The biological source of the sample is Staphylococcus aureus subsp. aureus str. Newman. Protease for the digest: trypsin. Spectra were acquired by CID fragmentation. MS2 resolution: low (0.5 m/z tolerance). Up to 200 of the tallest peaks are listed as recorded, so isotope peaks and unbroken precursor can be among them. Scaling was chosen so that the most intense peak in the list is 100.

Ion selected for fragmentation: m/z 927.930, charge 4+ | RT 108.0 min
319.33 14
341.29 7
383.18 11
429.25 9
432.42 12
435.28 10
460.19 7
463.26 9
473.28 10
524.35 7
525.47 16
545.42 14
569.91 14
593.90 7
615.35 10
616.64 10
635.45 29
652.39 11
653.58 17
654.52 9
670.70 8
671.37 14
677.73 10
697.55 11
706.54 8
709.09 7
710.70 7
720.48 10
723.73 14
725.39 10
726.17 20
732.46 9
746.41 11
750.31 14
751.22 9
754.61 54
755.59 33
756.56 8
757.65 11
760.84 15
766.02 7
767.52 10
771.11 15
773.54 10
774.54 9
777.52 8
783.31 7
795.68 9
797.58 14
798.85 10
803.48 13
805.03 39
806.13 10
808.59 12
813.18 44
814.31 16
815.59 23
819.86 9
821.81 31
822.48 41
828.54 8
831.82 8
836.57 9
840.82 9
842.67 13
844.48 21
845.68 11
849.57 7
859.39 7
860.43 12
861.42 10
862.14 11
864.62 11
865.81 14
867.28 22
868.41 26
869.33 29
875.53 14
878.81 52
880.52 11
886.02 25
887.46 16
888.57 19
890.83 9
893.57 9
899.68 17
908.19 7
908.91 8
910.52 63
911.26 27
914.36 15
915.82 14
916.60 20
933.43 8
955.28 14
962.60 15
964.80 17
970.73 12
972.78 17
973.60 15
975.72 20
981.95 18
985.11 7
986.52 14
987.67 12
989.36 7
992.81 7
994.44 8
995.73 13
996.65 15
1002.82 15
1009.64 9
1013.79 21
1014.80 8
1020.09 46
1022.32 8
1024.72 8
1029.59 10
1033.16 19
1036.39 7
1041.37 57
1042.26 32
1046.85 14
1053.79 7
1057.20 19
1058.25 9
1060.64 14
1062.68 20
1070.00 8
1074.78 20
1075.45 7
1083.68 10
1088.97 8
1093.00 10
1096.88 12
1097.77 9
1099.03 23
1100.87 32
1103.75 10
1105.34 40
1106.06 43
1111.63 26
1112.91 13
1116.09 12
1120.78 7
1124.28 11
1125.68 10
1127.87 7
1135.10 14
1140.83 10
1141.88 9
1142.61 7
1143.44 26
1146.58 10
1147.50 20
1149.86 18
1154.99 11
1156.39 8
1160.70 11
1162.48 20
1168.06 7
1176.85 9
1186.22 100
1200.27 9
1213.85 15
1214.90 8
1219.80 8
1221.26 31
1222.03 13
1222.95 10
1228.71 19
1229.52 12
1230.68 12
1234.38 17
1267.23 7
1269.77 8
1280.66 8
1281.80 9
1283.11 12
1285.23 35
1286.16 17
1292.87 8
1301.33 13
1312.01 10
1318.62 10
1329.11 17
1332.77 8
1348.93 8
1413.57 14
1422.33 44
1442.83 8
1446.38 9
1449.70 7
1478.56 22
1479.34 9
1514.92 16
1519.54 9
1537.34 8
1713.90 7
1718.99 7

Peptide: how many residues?
Number of residues: 33.

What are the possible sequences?
TEGEAFDPNIHQAVVQDDNPDFESGEITQELQK(+8) (confidence 99%)

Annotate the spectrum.
460.19 → a5
525.47 → y4
709.09 → y12²⁺
750.31 → b7
751.22 → b7 M+1
754.61 → y6
755.59 → y6 M+1
805.03 → b15²⁺
849.57 → y7-H2O
933.43 → a9
996.65 → y8
1041.37 → b19²⁺
1100.87 → y19²⁺
1269.77 → y11
1285.23 → b23²⁺
1713.90 → b31²⁺